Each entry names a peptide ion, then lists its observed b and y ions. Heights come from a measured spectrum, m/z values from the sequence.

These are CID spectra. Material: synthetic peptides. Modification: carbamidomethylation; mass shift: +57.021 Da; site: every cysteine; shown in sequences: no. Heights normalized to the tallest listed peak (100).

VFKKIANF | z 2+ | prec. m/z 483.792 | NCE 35
(166.086 47) = y1+
(247.144 20) = b2+
(280.129 12) = y2+
(344.231 2) = b6++
(351.166 6) = y3+
(360.724 25) = y6++
(375.239 4) = b3+
(401.253 35) = b7++
(434.258 67) = y7++
(464.250 9) = y4+
(503.334 6) = b4+
(592.345 27) = y5+
(616.418 12) = b5+
(687.455 21) = b6+
(720.440 100) = y6+
(801.498 48) = b7+
(867.509 7) = y7+

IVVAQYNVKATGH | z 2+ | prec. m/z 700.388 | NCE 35
(213.098 4) = y2+
(312.228 6) = b3+
(363.698 1) = y7++
(383.265 2) = b4+
(509.259 5) = y9++
(544.778 9) = y10++
(594.343 100) = b11++
(612.346 18) = y6+
(622.854 1) = b12++
(643.846 18) = y12++
(674.387 4) = b6+
(726.389 2) = y7+
(788.430 6) = b7+
(889.453 7) = y8+
(1017.511 2) = y9+
(1088.548 15) = y10+
(1187.617 16) = y11+

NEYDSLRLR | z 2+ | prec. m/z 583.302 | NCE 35
(175.119 9) = y1+
(244.093 12) = b2+
(279.198 2) = y4++
(288.203 9) = y2+
(322.714 100) = y5++
(380.227 6) = y6++
(407.156 10) = b3+
(439.704 3) = b7++
(444.304 9) = y3+
(461.759 95) = y7++
(496.246 4) = b8++
(522.183 9) = b4+
(526.280 14) = y8++
(557.388 12) = y4+
(609.215 1) = b5+
(644.420 19) = y5+
(759.447 7) = y6+
(878.400 9) = b7+
(922.510 4) = y7+
(991.484 11) = b8+